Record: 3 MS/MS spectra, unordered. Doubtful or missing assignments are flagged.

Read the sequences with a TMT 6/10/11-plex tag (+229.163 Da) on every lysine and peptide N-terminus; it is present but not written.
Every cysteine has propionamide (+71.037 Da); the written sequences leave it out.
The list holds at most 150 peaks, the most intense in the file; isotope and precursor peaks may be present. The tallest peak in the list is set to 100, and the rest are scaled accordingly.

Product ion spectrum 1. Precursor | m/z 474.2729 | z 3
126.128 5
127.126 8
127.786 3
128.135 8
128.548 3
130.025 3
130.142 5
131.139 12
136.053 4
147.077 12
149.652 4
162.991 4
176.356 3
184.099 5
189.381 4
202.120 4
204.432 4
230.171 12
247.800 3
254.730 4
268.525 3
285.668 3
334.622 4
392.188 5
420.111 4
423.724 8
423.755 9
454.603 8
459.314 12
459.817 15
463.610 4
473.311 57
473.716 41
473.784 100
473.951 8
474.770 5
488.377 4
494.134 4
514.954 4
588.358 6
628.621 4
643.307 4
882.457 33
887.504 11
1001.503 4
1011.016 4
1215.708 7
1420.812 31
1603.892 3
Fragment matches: no assignments
Ranking: unassigned

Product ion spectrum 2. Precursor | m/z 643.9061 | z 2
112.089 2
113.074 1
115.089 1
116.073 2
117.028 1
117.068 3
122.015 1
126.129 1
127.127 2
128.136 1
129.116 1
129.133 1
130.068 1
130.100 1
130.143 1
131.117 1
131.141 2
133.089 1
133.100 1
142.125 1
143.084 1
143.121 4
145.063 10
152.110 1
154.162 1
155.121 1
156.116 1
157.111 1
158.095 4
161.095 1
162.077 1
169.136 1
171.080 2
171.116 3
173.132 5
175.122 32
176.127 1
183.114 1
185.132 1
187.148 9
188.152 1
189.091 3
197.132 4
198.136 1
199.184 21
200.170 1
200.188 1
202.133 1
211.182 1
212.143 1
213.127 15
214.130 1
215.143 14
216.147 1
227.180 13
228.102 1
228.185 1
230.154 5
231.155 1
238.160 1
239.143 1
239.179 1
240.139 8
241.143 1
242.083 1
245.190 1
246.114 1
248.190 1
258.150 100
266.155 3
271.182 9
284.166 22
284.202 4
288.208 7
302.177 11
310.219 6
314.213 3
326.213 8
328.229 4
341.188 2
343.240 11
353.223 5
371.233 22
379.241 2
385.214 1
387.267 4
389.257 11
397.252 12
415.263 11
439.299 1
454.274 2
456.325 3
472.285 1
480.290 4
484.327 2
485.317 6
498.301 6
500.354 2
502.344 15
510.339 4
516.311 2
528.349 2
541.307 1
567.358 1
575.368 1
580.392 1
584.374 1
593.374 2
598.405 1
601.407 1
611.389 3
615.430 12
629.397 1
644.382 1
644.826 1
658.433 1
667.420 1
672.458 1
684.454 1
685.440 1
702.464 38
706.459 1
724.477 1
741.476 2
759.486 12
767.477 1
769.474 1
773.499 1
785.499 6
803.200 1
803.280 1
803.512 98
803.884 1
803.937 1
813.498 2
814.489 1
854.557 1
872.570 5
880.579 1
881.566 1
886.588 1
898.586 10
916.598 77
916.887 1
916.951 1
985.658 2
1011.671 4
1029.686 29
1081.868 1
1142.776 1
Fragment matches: no assignments
Ranking: unknown

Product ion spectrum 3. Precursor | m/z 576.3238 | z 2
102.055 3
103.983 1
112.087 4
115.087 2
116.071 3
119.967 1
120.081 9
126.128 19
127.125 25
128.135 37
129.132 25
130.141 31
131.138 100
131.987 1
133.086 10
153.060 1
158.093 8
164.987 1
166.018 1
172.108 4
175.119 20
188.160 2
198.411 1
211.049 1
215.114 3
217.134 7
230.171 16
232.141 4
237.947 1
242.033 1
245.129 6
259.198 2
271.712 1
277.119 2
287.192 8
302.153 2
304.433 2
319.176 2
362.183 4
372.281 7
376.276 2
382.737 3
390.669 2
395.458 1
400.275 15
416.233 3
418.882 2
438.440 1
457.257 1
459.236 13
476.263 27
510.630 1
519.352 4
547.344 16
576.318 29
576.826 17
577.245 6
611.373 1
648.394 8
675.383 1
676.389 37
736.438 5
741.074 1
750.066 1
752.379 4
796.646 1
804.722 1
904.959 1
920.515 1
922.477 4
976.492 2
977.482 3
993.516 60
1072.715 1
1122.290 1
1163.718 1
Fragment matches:
* 131.14 = reporter ion
* 676.39 = b4
* 128.14 = reporter ion
* 130.14 = reporter ion
* 476.26 = y4
* 129.13 = reporter ion
* 127.13 = reporter ion
* 175.12 = y1
* 126.13 = reporter ion
* 230.17 = intact tag
* 547.34 = b3
* 400.28 = b2
* 459.24 = y4-NH3
* 120.08 = immonium F
* 158.09 = y1-NH3
* 648.39 = a4
* 287.19 = b1
* 372.28 = a2
* 217.13 = int PF-CO
* 245.13 = int PF
* 232.14 = y2
* 362.18 = y3-NH3
* 112.09 = immonium R-NH3
* 519.35 = a3
* 752.38 = y6
* 102.06 = immonium E
* 215.11 = y2-NH3
* 259.20 = a1
* 277.12 = int FE
* 920.52 = b6
Ranking:
1. GIFEPFGR - 80%
2. something unlisted - 20%

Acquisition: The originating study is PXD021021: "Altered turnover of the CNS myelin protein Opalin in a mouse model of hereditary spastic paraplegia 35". The sample was obtained from Mus musculus. Peptides were produced with trypsin as the protease. Instrument of acquisition: LTQ Orbitrap Velos. Charge deconvolution was applied to those fragments whose charge was readable.